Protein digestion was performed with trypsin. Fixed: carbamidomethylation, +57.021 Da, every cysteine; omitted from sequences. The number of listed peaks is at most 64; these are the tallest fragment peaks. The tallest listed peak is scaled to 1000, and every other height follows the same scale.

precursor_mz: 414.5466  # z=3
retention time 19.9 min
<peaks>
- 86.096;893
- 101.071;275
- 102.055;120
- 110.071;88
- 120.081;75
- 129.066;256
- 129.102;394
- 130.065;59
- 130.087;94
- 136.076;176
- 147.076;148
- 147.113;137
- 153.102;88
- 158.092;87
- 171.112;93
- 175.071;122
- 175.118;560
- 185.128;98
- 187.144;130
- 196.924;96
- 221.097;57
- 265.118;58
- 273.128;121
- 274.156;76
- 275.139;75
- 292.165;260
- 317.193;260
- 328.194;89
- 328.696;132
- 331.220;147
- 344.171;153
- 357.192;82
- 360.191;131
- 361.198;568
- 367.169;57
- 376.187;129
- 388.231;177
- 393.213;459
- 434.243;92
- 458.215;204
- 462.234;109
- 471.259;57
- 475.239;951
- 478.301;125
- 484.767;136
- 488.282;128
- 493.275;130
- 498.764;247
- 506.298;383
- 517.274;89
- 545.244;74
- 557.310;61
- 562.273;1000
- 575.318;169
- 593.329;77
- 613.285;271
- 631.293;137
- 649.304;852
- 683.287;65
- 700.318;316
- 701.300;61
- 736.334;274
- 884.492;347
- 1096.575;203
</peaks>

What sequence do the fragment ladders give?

The precursor sits at m/z 414.5466 with charge 3+, so the neutral mass is 1240.618 Da.

y ions in order from the C-terminus, measured from water plus a proton (19.018):
y1 175.118: +156.100 = R
y2 361.198: +186.080 = W
y3 475.239: +114.041 = N
y4 562.273: +87.034 = S
y5 649.304: +87.031 = S
y6 736.334: +87.030 = S
Mass difference, last y ion to MH+: 505.29 = unidentified residues

b ions: N-terminus first, starting mass one proton (1.007):
b2 292.165: +291.158 = a gap, perhaps K + Y
b3 393.213: +101.048 = T
b4 506.298: +113.085 = L/I
b5 593.329: +87.031 = S

These steps get as far as [291.158]TLSSSNWR, leaving the gaps open. L is written for L/I.

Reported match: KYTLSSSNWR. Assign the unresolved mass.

291.158: KY, 291.158 by calculation
Whole peptide: calculated 1240.620 Da, measured 1240.618.

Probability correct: 99%
Fragment annotation: 562.273 (y4), 475.239 (y3), 86.096 (immonium L/I), 649.304 (y5), 361.198 (y2), 175.118 (y1), 393.213 (b3), 506.298 (b4), 736.334 (y6), 292.165 (b2), 458.215 (y3-NH3), 136.076 (immonium Y), 575.318 (b5-H2O), 344.171 (y2-NH3), 147.076 (int SS-CO), 631.293 (y5-H2O), 376.187 (b3-NH3), 488.282 (b4-H2O), 478.301 (a4), 175.071 (int SS), 273.128 (y4-NH3^2), 158.092 (y1-NH3), 593.329 (b5), 274.156 (b2-H2O), 275.139 (b2-NH3), 545.244 (y4-NH3), 265.118 (int YT)